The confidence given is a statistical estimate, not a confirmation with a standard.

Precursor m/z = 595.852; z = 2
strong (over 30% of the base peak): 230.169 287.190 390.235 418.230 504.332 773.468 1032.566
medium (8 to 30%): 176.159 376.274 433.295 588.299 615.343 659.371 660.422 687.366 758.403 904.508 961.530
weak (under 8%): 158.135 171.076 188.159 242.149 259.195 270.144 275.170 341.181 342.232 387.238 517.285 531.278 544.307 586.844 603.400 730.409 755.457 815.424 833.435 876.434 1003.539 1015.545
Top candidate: [TMT6plex]-GMP[Oxidation]GVAGK[TMT6plex] [99%]
Mods: a TMT 6/10/11-plex tag on the N-terminus, oxidation on P3 and a TMT 6/10/11-plex tag on K8 | Formula: C46[13C]8H93N11[15N]2O14S | Theoretical neutral mass: 1189.6895 Da | Intensity explained: 78% | From protein: Uncharacterized protein (NEMVEDRAFT_v1g204742, A7S046) | Position in protein: 579-586 | Species: Nematostella vectensis | Measured neutral mass: 1189.689 Da
Interpreted peaks:
y1	376.274
y2	433.295
y3	504.332
y4	603.400
y5	660.422
y6	773.468
y6(2+)	387.238
y7	904.508
b1	287.190
b2	418.230
b3	531.278
b4	588.299
b5	687.366
b6	758.403
b7	815.424
a1	259.195
a2	390.235
a5	659.371
a6	730.409
precursor-H2O(2+)	586.844
P[Oxidation]G internal	171.076
P[Oxidation]GV internal	270.144
P[Oxidation]GVA internal	341.181
cleaved tag	230.169

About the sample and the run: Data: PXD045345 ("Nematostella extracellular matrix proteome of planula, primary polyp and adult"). Sample origin: Nematostella vectensis. Enzyme: trypsin. What were the spectra measured on? Q Exactive.